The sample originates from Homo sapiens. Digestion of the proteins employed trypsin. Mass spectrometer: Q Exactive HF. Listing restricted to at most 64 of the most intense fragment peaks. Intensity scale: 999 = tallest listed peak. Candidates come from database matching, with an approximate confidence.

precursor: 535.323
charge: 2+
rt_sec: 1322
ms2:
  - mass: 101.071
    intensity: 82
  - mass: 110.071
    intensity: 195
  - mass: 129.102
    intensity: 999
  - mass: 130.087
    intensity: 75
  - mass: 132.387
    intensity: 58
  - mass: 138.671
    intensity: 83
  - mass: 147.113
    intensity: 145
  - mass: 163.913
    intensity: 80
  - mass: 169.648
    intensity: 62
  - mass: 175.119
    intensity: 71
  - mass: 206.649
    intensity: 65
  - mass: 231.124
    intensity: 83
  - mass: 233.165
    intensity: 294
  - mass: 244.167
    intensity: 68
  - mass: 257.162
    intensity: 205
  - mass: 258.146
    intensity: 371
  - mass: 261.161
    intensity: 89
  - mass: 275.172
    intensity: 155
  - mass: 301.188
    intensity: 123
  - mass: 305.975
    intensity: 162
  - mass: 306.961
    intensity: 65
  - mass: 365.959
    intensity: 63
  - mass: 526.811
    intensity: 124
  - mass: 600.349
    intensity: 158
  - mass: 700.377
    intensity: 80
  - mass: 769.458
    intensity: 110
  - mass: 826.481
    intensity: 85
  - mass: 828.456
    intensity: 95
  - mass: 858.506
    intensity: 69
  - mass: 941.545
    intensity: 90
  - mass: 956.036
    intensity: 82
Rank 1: KILREEGPK (high)
Modifications: none; Molecular formula: C47H84N14O14; Explained intensity: 43%; Cleavages seen: 5 of 8; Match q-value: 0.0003; Source protein: Electrogenic aspartate/glutamate antiporter SLC25A13, mitochondrial (SLC25A13, Q9UJS0); Protein positions: 568-576; Organism: Homo sapiens; Residues the ladder does not order: L3-E6
Identified fragments: 129.102 -> y1-H2O; 130.087 -> y1-NH3; 147.113 -> y1; 244.167 -> y2; 301.188 -> y3; 526.811 -> precursor-NH3(2+); 769.458 -> b6; 826.481 -> b7; 828.456 -> y7; 941.545 -> y8